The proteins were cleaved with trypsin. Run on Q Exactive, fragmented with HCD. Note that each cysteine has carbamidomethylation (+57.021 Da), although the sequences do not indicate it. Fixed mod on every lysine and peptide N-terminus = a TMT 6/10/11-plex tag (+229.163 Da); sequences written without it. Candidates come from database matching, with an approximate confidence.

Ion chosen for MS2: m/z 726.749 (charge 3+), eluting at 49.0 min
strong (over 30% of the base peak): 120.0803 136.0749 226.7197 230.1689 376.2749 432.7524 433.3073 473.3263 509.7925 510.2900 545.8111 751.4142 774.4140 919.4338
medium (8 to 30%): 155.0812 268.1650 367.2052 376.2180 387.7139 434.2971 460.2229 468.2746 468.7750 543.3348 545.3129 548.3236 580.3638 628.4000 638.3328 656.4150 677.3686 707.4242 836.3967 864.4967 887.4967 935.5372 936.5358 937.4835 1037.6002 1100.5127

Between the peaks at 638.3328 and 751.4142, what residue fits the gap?
They sit 113.0814 apart, and that matches leucine or isoleucine (L/I) (residue mass 113.0841).

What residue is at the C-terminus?
Lysine, K.

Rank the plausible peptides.
1. TGYSLLATALALPEDGK | 99%

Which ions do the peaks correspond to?
b(5) 751.4142, y(5) 774.4140, whole tag 230.1689, y(2) 433.3073, imm Y 136.0749, y(1) 376.2749, y(3) 548.3236, b(6) 864.4967, y(5)(2+) 387.7139, b(4) 638.3328, y(4) 677.3686, b(7) 13C 936.5358, b(7) 935.5372, y(6) 887.4967

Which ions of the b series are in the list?
b4, b5, b6 and b7.

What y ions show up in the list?
y1, y2, y3, y4, y5 and y6.